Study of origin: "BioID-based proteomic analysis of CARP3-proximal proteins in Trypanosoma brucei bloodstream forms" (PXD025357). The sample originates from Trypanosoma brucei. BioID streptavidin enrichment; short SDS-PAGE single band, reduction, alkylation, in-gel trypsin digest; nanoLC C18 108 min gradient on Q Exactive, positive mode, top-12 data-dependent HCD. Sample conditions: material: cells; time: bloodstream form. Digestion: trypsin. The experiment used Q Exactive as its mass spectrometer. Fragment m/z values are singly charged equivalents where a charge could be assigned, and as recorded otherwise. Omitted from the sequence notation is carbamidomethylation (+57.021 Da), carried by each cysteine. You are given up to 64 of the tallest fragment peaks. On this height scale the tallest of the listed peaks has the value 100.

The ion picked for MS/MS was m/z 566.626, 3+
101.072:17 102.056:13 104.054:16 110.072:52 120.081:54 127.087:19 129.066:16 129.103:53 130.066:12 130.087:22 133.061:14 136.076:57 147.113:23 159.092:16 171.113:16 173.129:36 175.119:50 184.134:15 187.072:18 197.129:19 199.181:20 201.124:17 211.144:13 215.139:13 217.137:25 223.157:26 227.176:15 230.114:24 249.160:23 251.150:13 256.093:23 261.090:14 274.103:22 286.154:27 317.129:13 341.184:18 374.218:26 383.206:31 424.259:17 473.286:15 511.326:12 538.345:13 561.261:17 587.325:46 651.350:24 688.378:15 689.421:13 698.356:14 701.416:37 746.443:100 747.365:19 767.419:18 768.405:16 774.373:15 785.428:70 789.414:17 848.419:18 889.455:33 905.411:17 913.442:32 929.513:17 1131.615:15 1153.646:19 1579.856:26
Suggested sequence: IPVVQCTDPTNVAQR (99%)
Modified residues: only the fixed ones
Theoretical neutral mass: 1696.8567 Da
Bond coverage: 7 of 14
Protein's organism: Trypanosoma brucei
Order not fixed by the main ion series: I1-P2, V3-D8, A13-Q14
Identified fragments:
ion	m/z
Q immonium	101.07
y1	175.12
b2	211.14
y2-17	286.15
y3	374.22
internal PVVQ	424.26
y4	473.29
y5	587.33
y6	688.38
y7-18	767.42
y7-17	768.41
y7	785.43
b8	913.44